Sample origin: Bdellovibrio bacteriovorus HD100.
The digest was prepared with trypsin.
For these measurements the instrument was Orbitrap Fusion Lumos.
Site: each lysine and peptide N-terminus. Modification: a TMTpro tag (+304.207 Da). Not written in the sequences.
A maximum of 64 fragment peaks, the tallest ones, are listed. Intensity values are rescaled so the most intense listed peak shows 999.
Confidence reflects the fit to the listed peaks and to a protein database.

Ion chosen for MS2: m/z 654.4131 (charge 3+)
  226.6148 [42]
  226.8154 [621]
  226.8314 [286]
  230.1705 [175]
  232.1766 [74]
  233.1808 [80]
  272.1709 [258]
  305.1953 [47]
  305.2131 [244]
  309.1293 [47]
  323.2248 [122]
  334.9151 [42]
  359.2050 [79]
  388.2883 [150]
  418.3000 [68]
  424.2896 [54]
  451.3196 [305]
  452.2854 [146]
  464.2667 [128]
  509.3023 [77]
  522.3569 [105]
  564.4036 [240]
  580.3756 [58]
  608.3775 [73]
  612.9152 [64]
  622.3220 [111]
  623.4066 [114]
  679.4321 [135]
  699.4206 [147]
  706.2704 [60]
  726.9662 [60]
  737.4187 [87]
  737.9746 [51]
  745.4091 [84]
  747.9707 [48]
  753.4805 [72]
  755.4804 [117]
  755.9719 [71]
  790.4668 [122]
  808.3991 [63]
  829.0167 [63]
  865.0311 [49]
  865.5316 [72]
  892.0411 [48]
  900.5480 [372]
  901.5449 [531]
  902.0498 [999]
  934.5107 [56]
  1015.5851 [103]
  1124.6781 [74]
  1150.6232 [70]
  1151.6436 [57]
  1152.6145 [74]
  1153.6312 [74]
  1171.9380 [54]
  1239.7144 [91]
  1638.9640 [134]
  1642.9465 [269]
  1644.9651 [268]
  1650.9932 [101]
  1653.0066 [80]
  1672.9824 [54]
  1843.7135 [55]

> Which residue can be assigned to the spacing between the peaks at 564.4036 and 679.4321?
Observed difference: 115.0285. Matching residue: aspartate (D). Residue mass: 115.0269.

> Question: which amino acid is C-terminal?
Lysine [K].

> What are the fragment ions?
305.21,cleaved tag
424.29,a1
451.32,y1
452.29,b1
509.30,b2
564.40,y2
580.38,a3
608.38,b3
612.92,y5++
679.43,y3
699.42,b7++
726.97,y7++
737.42,b4
755.48,y8++
755.97,b8++

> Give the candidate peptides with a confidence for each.
FGVEIKDLK - very high

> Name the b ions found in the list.
b1, b2, b3, b4, b7 and b8.

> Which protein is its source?
Aspartate--tRNA(Asp/Asn) ligase (aspS, Q6MI59), residues 333 to 341.

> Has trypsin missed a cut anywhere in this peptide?
Yes, 1; the enzyme did not cut after K6.

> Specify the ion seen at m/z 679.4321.
The ion y3 gives the peak at m/z 679.4321; it corresponds to the last 3 residues (DLK), charge 1+.